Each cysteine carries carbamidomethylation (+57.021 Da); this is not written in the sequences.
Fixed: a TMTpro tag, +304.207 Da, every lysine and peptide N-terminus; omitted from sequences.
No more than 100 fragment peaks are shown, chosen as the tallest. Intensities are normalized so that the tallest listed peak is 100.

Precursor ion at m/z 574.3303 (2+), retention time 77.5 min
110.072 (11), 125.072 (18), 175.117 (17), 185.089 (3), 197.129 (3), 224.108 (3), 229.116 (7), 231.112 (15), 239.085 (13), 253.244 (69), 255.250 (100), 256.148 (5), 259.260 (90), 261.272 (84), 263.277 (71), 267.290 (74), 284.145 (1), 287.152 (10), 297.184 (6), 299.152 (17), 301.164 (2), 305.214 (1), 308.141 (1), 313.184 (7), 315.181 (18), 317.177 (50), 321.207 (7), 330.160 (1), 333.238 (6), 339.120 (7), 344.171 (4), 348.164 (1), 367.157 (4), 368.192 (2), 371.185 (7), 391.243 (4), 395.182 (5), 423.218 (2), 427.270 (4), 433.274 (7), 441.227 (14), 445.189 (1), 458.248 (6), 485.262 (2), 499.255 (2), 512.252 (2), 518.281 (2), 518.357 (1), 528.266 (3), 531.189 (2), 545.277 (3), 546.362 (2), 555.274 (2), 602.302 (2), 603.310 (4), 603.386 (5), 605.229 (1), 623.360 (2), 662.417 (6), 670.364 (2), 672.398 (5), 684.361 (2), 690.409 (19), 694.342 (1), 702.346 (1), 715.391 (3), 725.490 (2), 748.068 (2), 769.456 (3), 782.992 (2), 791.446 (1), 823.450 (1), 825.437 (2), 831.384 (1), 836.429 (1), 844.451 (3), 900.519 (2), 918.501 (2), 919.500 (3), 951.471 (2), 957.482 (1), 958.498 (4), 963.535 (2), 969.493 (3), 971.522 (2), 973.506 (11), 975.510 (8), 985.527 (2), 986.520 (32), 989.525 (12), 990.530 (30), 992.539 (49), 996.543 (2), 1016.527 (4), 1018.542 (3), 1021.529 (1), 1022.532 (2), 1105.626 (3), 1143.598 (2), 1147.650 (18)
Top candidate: QLGSPWR (confidence 35%)
Neutral mass: 1146.646 Da
Peak annotations: y1 175.117, tag ion 305.214, y2-17 344.171, b1 433.274, y3-17 441.227, y3 458.248, a2 518.357, y4-17 528.266, y4 545.277, b2 546.362, y5 602.302, b3 603.386, a4 662.417, b4-18 672.398, b4 690.409, y6 715.391, b5-18 769.456, precursor 1147.650

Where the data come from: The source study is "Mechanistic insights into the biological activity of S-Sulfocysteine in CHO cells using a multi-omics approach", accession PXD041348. The biological source of the sample is Cricetulus griseus. Conditions of this sample: run type: fraction series; strain: CHO-K1 GS; material: cells; extract: tryptic peptides, high pH reversed-phase fraction; fraction: fraction 4. The digesting enzyme was trypsin. Instrument = timsTOF Pro.